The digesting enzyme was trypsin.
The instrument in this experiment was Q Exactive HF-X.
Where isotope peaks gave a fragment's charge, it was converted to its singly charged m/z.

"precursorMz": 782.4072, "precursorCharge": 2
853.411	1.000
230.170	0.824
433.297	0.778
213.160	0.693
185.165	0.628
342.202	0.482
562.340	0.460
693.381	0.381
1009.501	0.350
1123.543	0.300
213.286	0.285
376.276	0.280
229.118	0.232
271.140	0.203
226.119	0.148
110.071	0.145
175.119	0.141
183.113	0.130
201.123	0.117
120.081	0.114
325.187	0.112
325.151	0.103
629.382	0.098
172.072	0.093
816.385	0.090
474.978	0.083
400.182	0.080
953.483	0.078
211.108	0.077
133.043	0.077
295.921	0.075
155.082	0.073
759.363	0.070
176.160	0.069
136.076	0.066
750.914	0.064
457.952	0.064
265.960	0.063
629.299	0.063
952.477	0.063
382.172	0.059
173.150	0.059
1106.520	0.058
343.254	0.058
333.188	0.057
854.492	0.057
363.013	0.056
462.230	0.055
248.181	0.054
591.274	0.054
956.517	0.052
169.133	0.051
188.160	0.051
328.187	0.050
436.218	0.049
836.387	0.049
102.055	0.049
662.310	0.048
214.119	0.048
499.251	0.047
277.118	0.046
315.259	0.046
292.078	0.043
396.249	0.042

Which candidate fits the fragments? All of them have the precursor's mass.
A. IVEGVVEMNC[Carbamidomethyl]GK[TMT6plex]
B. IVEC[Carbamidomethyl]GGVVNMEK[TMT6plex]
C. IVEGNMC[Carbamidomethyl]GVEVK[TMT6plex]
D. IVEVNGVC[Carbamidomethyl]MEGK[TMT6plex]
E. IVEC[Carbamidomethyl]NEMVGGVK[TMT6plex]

D; IVEVNGVC[Carbamidomethyl]MEGK[TMT6plex].

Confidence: 99%
Ions assigned: y1 = 376.276, y2 = 433.297, y3 = 562.340, y4 = 693.381, y5 = 853.411, y6 = 952.477, y7 = 1009.501, y8 = 1123.543, b2 = 213.160, b3 = 342.202, y5-NH3 = 836.387, y8-NH3 = 1106.520, a2 = 185.165, internal-NG = 172.072, internal-VE-CO = 201.123, internal-VE-H2O = 211.108, internal-VN = 214.119, internal-VE = 229.118, internal-VNG = 271.140, internal-C[Carbamidomethyl]M = 292.078, internal-VEV = 328.187, internal-EVNG = 400.182, imm E = 102.055, imm C(cam) = 133.043, tag ion = 230.170